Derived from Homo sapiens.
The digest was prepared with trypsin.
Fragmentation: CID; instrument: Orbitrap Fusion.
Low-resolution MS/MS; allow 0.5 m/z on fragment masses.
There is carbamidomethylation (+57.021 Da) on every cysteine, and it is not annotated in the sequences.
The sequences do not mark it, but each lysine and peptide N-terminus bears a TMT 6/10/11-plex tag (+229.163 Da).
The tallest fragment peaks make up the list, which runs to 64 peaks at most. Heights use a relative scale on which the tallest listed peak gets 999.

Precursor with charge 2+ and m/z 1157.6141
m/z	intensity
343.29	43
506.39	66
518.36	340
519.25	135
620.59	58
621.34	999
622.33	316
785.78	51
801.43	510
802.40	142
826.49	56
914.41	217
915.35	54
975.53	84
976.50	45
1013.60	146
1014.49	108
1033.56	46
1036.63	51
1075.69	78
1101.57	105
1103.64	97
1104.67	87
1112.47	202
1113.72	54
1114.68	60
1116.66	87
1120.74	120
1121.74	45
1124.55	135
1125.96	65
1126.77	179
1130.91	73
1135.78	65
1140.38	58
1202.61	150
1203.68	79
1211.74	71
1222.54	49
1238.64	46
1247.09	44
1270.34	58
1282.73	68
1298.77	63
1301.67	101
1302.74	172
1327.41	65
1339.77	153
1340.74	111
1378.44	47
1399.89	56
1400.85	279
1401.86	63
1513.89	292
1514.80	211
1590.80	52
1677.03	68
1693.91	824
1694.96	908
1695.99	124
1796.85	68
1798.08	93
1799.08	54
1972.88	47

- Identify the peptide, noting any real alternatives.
  IYDPQEGAVVVLPADSQQR, very strong

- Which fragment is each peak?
  m/z 343.29: b1+
m/z 506.39: b2+
m/z 518.36: y4+
m/z 519.25: y4+ isotope
m/z 621.34: b3+
m/z 622.33: b3+ isotope
m/z 801.43: y7+
m/z 802.40: y7+ isotope
m/z 914.41: y8+
m/z 915.35: y8+ isotope
m/z 975.53: b6+
m/z 976.50: b6+ isotope
m/z 1013.60: y9+
m/z 1075.69: a8+
m/z 1103.64: b8+
m/z 1112.47: y10+
m/z 1202.61: b9+
m/z 1203.68: b9+ isotope
m/z 1211.74: y11+
m/z 1282.73: y12+
m/z 1301.67: b10+
m/z 1339.77: y13+
m/z 1340.74: y13+ isotope
m/z 1400.85: b11+
m/z 1401.86: b11+ isotope
m/z 1513.89: b12+
m/z 1514.80: b12+ isotope
m/z 1677.03: y16-NH3+
m/z 1693.91: y16+
m/z 1694.96: y16+ isotope
m/z 1796.85: b15+

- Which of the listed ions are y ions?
  y4, y7, y8, y9, y10, y11, y12, y13 and y16.